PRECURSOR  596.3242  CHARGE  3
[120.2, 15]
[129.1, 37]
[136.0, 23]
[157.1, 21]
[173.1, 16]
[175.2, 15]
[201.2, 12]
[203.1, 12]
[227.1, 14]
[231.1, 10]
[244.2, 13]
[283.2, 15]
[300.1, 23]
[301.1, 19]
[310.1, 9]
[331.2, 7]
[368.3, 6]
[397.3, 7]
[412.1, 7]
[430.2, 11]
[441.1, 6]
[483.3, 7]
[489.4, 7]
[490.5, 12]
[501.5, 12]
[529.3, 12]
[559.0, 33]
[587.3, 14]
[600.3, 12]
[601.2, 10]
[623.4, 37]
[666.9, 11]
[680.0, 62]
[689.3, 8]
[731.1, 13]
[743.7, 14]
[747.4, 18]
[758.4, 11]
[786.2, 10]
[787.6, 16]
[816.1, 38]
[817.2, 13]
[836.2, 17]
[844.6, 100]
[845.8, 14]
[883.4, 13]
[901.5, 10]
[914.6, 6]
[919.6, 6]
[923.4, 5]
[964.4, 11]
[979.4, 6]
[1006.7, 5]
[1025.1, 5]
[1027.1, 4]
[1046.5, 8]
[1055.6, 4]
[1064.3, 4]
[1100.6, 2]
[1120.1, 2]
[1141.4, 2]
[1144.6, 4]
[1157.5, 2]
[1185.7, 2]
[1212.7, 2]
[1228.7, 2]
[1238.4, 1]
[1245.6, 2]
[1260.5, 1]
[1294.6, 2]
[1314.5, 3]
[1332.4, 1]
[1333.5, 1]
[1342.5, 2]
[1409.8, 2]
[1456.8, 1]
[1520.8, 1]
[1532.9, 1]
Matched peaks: a2 129.1, imm Y 136.0, b2 157.1, y1 175.2, b4-H2O 283.2, y2 331.2, b5-NH3 412.1, y9(2+) 559.0, y10(2+) 623.4, y11(2+) 680.0, y12(2+) 743.7, y13(2+) 787.6, y14(2+) 816.1, y15(2+) 844.6, y7-NH3 914.6, y10-NH3 1228.7, y10 1245.6, b14 1456.8
Putative IDs:
1) VGGSQLENANPLIYRR (confidence 0.99)
PTMs: none | Formula: C77H127N25O24 | Calculated monoisotopic mass: 1785.9486 Da | Error: +1.2 ppm | Explained intensity: 47% | Backbone bonds with an ion: 9 of 15 | Observed mass: 1785.951 Da | Order not shown by the fragments: N8-Y14

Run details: Species sampled: Xenopus laevis. Experimental condition: material: egg extract; extract: biotinylated H3.3 N-terminal tail peptide pull-down, streptavidin beads. The digestion used trypsin. Instrument = Orbitrap Fusion; fragmentation = HCD. Expect fragment mass errors of up to 0.5 m/z.